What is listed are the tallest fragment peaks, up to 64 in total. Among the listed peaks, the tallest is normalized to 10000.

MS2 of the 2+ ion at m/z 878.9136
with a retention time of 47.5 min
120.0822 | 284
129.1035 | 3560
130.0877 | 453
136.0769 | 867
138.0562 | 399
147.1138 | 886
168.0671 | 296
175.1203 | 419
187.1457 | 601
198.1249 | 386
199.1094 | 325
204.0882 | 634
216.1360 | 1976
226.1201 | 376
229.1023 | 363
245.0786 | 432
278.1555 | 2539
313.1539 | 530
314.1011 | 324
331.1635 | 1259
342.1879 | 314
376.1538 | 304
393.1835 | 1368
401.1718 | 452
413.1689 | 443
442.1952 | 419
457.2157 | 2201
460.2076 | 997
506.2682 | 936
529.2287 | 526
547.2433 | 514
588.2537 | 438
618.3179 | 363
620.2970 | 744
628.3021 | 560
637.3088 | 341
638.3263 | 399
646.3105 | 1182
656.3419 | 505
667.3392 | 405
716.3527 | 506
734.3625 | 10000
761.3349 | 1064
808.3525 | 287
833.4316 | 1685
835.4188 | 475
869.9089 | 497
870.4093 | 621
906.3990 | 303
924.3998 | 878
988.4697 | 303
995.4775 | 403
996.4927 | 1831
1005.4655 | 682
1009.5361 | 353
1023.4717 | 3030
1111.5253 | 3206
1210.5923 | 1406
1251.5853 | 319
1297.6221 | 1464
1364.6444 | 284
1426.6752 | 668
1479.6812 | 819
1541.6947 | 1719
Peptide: SKDESVDYVPMLDMK
Match probability: 0.99
Monoisotopic mass: 1755.8059 Da
Mass error: +3.8 ppm
Observed mass: 1755.813 Da
Annotated peaks:
  129.10 y1-H2O
  130.09 y1-NH3
  136.08 imm(Y)
  147.11 y1
  198.12 b2-H2O
  199.11 b2-NH3
  216.14 b2
  229.10 int. PM
  245.08 int. DE
  278.16 y2
  313.15 b3-H2O
  331.16 b3
  342.19 int. PML
  376.15 y3-NH3
  393.18 y3
  442.20 b4-H2O
  457.22 int. PMLD
  460.21 b4
  506.27 y4
  529.23 b5-H2O
  547.24 b5
  588.25 int. PMLDM
  618.32 a6
  628.30 b6-H2O
  637.31 y5
  646.31 b6
  716.35 y6-H2O
  734.36 y6
  761.33 b7
  833.43 y7
  869.91 prec-H2O++
  870.41 prec-NH3++
  906.40 b8-H2O
  924.40 b8
  995.48 a9
  996.49 y8
  1005.47 b9-H2O
  1023.47 b9
  1111.53 y9
  1210.59 y10
  1297.62 y11
  1364.64 b12
  1426.68 y12
  1479.68 b13
  1541.69 y13

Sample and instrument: In terms of species, the sample is from Homo sapiens. Precursor fragmentation: HCD.